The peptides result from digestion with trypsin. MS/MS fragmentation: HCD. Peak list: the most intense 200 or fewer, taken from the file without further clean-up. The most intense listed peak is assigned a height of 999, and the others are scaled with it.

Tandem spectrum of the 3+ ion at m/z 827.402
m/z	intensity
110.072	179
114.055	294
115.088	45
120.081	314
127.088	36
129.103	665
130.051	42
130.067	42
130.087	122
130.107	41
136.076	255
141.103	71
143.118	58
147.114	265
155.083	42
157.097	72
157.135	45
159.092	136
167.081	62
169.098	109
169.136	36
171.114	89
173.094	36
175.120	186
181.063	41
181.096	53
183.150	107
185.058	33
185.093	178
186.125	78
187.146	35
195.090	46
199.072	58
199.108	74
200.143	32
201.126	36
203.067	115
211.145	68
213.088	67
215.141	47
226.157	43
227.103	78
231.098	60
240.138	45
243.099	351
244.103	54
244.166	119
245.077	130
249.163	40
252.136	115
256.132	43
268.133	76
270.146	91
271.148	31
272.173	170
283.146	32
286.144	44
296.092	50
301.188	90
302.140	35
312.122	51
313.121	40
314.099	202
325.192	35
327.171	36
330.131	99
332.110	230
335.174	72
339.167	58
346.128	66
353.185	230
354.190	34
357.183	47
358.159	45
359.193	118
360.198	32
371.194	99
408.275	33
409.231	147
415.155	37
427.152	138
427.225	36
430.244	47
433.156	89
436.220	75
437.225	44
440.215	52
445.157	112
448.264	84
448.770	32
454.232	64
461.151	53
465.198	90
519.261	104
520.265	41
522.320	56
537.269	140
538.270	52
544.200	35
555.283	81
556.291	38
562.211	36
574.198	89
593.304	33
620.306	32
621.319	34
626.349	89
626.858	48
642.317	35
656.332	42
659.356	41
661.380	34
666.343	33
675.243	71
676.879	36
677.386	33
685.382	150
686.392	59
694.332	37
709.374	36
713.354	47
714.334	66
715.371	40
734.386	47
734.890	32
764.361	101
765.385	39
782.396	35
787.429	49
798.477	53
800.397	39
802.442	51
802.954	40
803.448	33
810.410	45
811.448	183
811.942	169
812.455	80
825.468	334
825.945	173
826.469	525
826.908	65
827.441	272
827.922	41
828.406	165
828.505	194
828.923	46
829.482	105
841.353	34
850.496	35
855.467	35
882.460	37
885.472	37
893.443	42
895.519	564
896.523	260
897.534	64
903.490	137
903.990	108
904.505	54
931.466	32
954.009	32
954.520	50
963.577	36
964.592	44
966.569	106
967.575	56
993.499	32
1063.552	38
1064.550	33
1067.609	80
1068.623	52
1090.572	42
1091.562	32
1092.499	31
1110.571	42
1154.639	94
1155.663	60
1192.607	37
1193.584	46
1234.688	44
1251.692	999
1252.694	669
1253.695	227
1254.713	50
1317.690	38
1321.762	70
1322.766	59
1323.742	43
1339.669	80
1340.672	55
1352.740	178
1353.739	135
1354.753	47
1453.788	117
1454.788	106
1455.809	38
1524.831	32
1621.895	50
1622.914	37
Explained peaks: y1 = 175.120, y2 = 272.173, y3 = 409.231, y4 = 522.320, y5 = 685.382, y6 = 798.477, y7 = 895.519, y7++ = 448.264, y8 = 966.569, y9 = 1067.609, y10 = 1154.639, y11 = 1251.692, y11++ = 626.349, y12 = 1352.740, y12++ = 676.879, y13 = 1453.788, y14 = 1524.831, y15 = 1621.895, y15++ = 811.448, y17++ = 903.490, y18++ = 954.009, b1 = 114.055, b2 = 243.099, b3 = 330.131, b4 = 445.157, b5 = 574.198, b6 = 675.243, y15-H2O++ = 802.442, b3-H2O = 312.122, b4-H2O = 427.152, a3 = 302.140, PA-CO internal = 141.103, AT-H2O internal = 155.083, PS-CO internal = 157.097, PS-H2O internal = 167.081, PA internal = 169.098, TP-CO internal = 171.114, AT internal = 173.094, TP-H2O internal = 181.096, PI-CO internal = 183.150, SD-H2O internal = 185.058, PS internal = 185.093, TP internal = 199.108, SD internal = 203.067, PI internal = 211.145, ET-H2O internal = 213.088, ET internal = 231.098, DE internal = 245.077, PAT-H2O internal = 252.136, SPA internal = 256.132, TPS-H2O internal = 268.133, PAT internal = 270.146, TPS internal = 286.144, ESD-H2O internal = 314.099, ESD internal = 332.110, DET internal = 346.128, PSPA internal = 353.185, PATT internal = 371.194, SDET internal = 433.156, PSPAT internal = 454.232, ESDE internal = 461.151, PSPATT internal = 555.283, immonium H = 110.072, immonium Y = 136.076, b2 13C = 244.103, PAT internal 13C = 271.148, PSPA internal 13C = 354.190, y7++ 13C = 448.770, PSPATT internal 13C = 556.291, y12++ 13C = 677.386, y7 13C = 896.523, y7 13C2 = 897.534, y17++ 13C = 903.990, y8 13C = 967.575, y11 13C = 1252.694, y11 13C2 = 1253.695, y12 13C = 1353.739, y12 13C2 = 1354.753, y13 13C = 1454.788
Hits:
1. [Acetyl]-AESDETPSPATTPSTAPIYIHPR (0.99)
PTMs: acetylation on the N-terminus
Formula: C108H166N28O39
Explained intensity: 54%
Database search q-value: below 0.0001
Observed mass: 2479.184 Da
Residues the ladder does not order: P7-S8